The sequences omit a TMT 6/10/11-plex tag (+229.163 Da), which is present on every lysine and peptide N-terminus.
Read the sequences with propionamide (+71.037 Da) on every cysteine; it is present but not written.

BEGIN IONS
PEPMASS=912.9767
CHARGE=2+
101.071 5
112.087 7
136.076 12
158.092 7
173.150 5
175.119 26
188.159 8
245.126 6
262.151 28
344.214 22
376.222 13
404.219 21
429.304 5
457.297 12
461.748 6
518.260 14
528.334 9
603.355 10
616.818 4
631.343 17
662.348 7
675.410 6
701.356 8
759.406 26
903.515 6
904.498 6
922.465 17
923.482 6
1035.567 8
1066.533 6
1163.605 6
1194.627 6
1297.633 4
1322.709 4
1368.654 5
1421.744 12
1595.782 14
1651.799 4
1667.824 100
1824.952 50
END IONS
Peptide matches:
1. CGGIQYLQSAIESR - 0.99
Calculated mass: 1823.9403 Da | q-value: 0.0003 | Protein: Unconventional myosin-VI (Myo6, Q64331) | Species: Mus musculus | Residues whose order the peaks leave open: S9-E12
Matched peaks: 101.071 (Q immonium); 112.087 (R-NH3 immonium); 136.076 (Y immonium); 158.092 (y1-NH3); 175.119 (y1); 245.126 (y2-NH3); 262.151 (y2); 376.222 (a1); 404.219 (b1); 518.260 (b3); 631.343 (b4); 662.348 (y6); 759.406 (b5); 922.465 (b6); 1035.567 (b7); 1163.605 (b8); 1194.627 (y10); 1421.744 (y13); 1824.952 (p)

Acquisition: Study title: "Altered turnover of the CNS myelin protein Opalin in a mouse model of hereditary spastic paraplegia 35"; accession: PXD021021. Sample organism: Mus musculus. Myelin purified from brain by sucrose gradient; acetone precipitation, DTT reduction, acrylamide alkylation, trypsin digestion, TMTsixplex labelling, OFFGEL fractionation (12 fractions), StageTip desalting; Easy-nLC C18 60 min gradient, Orbitrap Velos HCD top10. Recorded for this sample: material: brain myelin; mixed conditions: wild type and FA2H knockout at 6, 13 and 17 months. Proteolysis was carried out with trypsin. The instrument was LTQ Orbitrap Velos. Where isotope peaks gave a fragment's charge, it was converted to its singly charged m/z.